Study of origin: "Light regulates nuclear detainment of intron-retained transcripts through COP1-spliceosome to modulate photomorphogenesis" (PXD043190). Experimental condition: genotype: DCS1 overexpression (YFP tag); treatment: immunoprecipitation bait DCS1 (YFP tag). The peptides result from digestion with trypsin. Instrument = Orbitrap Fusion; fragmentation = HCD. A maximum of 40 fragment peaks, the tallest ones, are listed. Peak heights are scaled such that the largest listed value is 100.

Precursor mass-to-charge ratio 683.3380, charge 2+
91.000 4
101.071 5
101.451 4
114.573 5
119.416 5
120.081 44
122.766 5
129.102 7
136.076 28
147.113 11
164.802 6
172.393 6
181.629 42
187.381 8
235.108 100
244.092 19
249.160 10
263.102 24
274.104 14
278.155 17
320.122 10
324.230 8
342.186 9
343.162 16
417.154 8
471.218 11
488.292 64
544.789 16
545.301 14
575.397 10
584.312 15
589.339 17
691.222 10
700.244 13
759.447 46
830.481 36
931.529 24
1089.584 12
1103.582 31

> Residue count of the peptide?
Its length is 13 residues.

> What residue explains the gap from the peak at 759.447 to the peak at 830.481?
For a gap of 71.034, the match is alanine (A), with residue mass 71.037.

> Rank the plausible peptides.
DFGDTAGLTPLMK
Probability correct: 99%

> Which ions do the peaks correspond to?
ion	m/z
a(2)+	235.11
y(4)+	488.29
y(7)+	759.45
imm(F)	120.08
y(8)+	830.48
y(11)+	1103.58
b(2)+	263.10
y(9)+	931.53
y(5)+	589.34
y(2)+	278.16
internal GDT	274.10
y(1)+	147.11
b(3)+	320.12
internal PLM	342.19
y(1)-H2O+	129.10

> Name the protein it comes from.
tryptophan synthase (AXX17_At5g35860, A0A178UFQ0), residues 362 to 374; the same sequence is also encoded elsewhere (other genes: 4).

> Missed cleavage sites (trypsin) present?
The peptide contains none.